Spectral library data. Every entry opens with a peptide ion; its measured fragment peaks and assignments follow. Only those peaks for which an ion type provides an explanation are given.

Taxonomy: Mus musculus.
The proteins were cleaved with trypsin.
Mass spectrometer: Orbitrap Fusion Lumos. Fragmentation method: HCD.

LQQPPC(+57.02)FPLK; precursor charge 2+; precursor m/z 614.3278
858.449 | 100% <y7>
242.149 | 42% <b2>
761.397 | 30% <y6>
969.483 | 27% <y8-NH3>
357.248 | 16% <y3>
225.122 | 14% <b2-NH3>
183.148 | 12% <int. PL-CO>
370.207 | 12% <b3>
502.209 | 11% <int. PPC(+57.02)F>
429.729 | 9% <y7(2+)>
986.506 | 8% <y8>
211.143 | 8% <int. PL>
257.123 | 7% <int. QQ>
664.344 | 6% <y5>
226.117 | 6% <int. QP>
504.316 | 6% <y4>
147.112 | 6% <y1>
467.259 | 5% <b4>
129.101 | 5% <y1-H2O>
1097.539 | 5% <y9-NH3>
381.203 | 4% <y6(2+)>
353.181 | 4% <b3-NH3>
Match confidence: 0.99

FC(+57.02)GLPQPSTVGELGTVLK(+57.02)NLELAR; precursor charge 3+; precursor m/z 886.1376
977.545 | 100% <y18(2+)>
365.126 | 73% <b3>
1090.101 | 53% <y20(2+)>
1270.740 | 35% <y11>
1569.888 | 31% <y14>
226.117 | 30% <int. PQ>
450.215 | 28% <a4>
308.105 | 23% <b2>
1013.604 | 19% <y8>
1954.085 | 17% <y18>
1383.825 | 16% <y12>
715.405 | 13% <y6>
900.521 | 13% <y7>
478.210 | 12% <b4>
968.540 | 10% <y18-H2O(2+)>
1033.067 | 10% <y19-NH3(2+)>
1112.672 | 9% <y9>
331.142 | 9% <int. C(+57.02)GL>
1213.719 | 9% <y10>
1081.591 | 8% <y20-NH3(2+)>
1668.954 | 7% <y15>
785.447 | 7% <y14(2+)>
198.122 | 6% <int. PQ-CO>
1032.569 | 6% <y19-H2O(2+)>
1512.866 | 6% <y13>
571.269 | 6% <int. PSTVGE>
359.238 | 5% <y3>
929.021 | 5% <y17(2+)>
1770.000 | 4% <y16>
Match confidence: 0.90

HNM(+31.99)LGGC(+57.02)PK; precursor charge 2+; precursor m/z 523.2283
110.071 | 100% <H immonium>
908.390 | 97% <y8>
244.164 | 87% <y2>
252.108 | 43% <b2>
802.292 | 39% <b7>
794.348 | 39% <y7>
518.236 | 30% <y5>
642.263 | 27% <b6>
226.154 | 27% <y2-H2O>
397.127 | 21% <b3-H2O>
631.320 | 21% <y6>
774.296 | 20% <a7>
514.716 | 20% <precursor-NH3(2+)>
528.221 | 18% <b4>
415.137 | 18% <b3>
129.101 | 15% <y1-H2O>
278.079 | 15% <int. NM(+31.99)>
891.365 | 14% <y8-NH3>
404.194 | 13% <y3>
785.266 | 12% <b7-NH3>
391.163 | 11% <int. NM(+31.99)L>
585.242 | 11% <b5>
235.081 | 10% <b2-NH3>
147.112 | 10% <y1>
461.216 | 8% <y4>
133.042 | 7% <C(cam) immonium>
500.226 | 7% <a4>
514.223 | 6% <precursor-H2O(2+)>
625.238 | 5% <b6-NH3>
224.113 | 5% <a2>
Match confidence: 0.90